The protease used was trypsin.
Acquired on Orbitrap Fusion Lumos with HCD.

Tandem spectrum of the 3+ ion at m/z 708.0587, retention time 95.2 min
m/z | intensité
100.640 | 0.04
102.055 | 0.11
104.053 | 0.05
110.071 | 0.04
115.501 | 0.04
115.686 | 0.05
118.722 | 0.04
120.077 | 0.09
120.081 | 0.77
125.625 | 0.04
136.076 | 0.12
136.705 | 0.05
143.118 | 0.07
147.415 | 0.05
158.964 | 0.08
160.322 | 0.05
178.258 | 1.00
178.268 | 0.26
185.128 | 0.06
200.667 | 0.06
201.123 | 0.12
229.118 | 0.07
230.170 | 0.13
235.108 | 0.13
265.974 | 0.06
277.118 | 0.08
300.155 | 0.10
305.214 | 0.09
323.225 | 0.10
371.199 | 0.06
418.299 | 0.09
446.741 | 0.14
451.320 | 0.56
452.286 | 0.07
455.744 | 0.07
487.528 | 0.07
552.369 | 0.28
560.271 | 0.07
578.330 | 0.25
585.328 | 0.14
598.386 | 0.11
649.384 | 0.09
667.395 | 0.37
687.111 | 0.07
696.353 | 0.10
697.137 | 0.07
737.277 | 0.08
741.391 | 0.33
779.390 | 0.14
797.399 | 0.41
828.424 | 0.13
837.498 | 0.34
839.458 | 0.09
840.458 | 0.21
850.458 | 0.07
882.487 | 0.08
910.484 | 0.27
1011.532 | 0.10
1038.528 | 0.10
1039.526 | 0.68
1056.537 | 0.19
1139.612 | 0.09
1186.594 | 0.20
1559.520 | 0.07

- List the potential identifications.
  [TMTpro]-FEDTLEFVGIDTK[TMTpro] (0.99)

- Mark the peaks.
  120.081 (F immonium), 1039.526 (b6), 451.320 (y1), 797.399 (b4), 667.395 (y3), 837.498 (y5), 552.369 (y2), 910.484 (b5), 1186.594 (b7), 779.390 (b4-18), 201.123 (internal ID-28), 102.055 (E immonium), 1011.532 (a6), 696.353 (b3), 649.384 (y3-18), 305.214 (intact tag), 882.487 (a5), 277.118 (internal EF), 229.118 (internal ID), 452.286 (b1)

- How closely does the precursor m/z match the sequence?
  By calculation the m/z is 708.0570, which means an error of +2.4 ppm.

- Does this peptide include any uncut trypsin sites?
  None present.